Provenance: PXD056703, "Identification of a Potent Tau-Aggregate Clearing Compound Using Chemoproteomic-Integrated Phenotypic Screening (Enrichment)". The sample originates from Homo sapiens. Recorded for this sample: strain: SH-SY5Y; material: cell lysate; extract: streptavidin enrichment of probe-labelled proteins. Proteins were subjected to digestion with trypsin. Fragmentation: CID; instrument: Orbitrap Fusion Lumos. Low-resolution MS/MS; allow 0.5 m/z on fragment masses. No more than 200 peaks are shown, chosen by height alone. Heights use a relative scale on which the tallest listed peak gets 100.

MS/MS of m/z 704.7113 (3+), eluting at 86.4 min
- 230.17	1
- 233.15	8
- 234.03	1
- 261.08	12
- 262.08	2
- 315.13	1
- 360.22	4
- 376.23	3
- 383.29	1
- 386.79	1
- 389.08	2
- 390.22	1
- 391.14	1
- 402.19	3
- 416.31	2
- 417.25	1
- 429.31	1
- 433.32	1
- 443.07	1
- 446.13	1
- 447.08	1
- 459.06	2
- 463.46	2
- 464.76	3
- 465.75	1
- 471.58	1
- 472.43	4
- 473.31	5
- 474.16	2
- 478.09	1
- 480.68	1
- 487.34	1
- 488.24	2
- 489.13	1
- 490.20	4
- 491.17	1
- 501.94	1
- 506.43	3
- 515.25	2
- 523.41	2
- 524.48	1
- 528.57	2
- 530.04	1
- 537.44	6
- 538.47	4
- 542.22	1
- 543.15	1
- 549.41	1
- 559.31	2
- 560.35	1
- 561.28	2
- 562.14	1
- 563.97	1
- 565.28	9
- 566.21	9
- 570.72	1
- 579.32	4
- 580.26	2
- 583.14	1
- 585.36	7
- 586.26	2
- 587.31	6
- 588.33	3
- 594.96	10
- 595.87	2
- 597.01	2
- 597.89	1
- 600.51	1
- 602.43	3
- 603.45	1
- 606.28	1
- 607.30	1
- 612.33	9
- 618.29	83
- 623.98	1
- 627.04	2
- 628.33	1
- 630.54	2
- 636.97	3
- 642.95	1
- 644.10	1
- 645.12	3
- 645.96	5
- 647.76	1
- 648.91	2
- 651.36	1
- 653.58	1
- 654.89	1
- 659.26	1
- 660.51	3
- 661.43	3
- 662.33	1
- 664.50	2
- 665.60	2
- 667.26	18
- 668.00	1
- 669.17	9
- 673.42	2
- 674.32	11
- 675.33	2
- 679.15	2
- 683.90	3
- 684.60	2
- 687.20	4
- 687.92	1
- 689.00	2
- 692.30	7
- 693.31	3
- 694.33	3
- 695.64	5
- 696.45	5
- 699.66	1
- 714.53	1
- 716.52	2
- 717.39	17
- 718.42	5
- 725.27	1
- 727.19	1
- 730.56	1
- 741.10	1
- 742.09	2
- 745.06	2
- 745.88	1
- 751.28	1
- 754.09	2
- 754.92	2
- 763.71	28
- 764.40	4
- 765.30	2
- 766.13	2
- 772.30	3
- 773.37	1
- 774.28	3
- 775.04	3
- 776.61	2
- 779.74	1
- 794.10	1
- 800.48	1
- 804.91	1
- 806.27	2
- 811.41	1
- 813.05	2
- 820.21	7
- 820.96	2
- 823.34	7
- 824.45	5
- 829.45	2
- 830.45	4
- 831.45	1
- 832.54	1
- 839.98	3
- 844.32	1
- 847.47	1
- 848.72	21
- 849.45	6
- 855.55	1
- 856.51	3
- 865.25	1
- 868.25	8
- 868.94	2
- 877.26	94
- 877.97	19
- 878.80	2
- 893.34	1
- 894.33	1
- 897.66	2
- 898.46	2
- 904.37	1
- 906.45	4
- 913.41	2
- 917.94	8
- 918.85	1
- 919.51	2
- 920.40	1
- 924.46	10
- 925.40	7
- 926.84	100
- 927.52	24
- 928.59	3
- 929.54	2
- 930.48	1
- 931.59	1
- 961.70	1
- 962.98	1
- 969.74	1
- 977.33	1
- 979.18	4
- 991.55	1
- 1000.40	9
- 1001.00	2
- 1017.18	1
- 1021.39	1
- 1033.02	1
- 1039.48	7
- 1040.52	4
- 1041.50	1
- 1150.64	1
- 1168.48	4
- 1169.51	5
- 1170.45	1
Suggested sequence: IFVGGIK[TMT6plex]EDTEEYNLR
Est. probability: 0.99
Chemical formula: C92[13C]4H151N22[15N]O30; Calculated monoisotopic mass: 2111.1102 Da; Mass error: +0.9 ppm; Intensity explained: 55%; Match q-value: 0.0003; Protein: Heterogeneous nuclear ribonucleoprotein A3 (HNRNPA3, P51991); Protein positions: 128-143; Protein's organism: Homo sapiens; Measured neutral mass: 2111.112 Da; Residues whose order the peaks leave open: G5-I6, N14-R16
Annotation: 926.84 y14++, 877.26 y13++, 618.29 y14+++, 763.71 y10++, 927.52 b7-NH3, 848.72 y12++, 667.26 y15+++, 261.08 b2, 924.46 y7, 594.96 b9++, 566.21 y12+++, 565.28 y4, 1000.40 y15++, 917.94 y14-NH3++ or y14-H2O++, 233.15 a2, 925.40 y7 iso1, 823.34 y6, 1039.48 y8, 587.31 b6, 824.45 y6 iso1, 1040.52 y8 iso1, 1168.48 y9, 360.22 b3, 928.59 b7-NH3 iso1, 402.19 y3